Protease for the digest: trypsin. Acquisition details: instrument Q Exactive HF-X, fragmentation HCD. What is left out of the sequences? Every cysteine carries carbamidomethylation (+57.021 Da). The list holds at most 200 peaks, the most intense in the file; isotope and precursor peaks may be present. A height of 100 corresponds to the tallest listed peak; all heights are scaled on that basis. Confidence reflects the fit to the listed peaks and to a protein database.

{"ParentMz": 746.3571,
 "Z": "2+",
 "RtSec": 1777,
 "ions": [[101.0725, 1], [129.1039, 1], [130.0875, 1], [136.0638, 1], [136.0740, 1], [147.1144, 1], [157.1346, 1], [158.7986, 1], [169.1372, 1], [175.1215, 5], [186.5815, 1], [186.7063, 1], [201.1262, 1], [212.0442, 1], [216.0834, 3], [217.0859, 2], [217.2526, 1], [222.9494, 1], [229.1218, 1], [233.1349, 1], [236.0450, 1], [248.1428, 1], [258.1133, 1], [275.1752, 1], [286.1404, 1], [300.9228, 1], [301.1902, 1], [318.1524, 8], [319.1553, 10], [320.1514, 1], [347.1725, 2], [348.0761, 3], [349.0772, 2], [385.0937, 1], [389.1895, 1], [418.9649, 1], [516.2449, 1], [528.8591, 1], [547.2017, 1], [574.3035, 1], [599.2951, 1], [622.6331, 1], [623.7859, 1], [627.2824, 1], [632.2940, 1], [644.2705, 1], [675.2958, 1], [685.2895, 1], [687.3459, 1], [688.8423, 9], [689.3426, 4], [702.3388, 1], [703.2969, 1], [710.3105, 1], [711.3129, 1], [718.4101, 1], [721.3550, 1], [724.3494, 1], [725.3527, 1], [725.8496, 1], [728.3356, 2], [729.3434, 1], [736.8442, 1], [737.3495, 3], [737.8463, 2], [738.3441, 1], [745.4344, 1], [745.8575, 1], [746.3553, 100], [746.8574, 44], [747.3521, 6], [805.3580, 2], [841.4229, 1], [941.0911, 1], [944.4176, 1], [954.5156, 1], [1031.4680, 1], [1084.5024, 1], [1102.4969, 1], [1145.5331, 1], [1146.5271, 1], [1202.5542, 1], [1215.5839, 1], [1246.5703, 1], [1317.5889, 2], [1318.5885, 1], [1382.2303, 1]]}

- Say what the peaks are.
  * 746.3553 = prec²⁺
* 746.8574 = prec²⁺ 13C
* 688.8423 = y13²⁺
* 175.1215 = y1
* 689.3426 = y13²⁺ 13C
* 737.3495 = prec-H2O²⁺
* 737.8463 = prec-H2O²⁺ 13C
* 805.3580 = y7
* 347.1725 = y3
* 1317.5889 = b13
* 201.1262 = a2
* 1145.5331 = b11
* 1318.5885 = b13 13C
* 738.3441 = prec-H2O²⁺ 13C2
* 687.3459 = b7
* 229.1218 = b2
* 1246.5703 = y12-NH3
* 623.7859 = y12-NH3²⁺
* 944.4176 = y8-NH3
* 1146.5271 = b11 13C
* 516.2449 = y9-NH3²⁺
* 632.2940 = y12²⁺
* 1031.4680 = y9-NH3
* 1202.5542 = b12
* 1102.4969 = y10-NH3
* 286.1404 = b3

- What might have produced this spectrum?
  DIGSASRPMTEGDR (firm, 99%)

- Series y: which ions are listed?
  y1, y3, y7, y12 and y13.

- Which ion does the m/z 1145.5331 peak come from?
  Peak at m/z 1145.5331, assigned b11: the first 11 residues (DIGSASRPMTE), charge 1+.

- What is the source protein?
  Signal peptide peptidase SppA (sppA, A0A2R7ZZX1, Carnobacterium divergens), residues 205 to 218.

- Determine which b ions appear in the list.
  b2, b3, b7, b11, b12 and b13.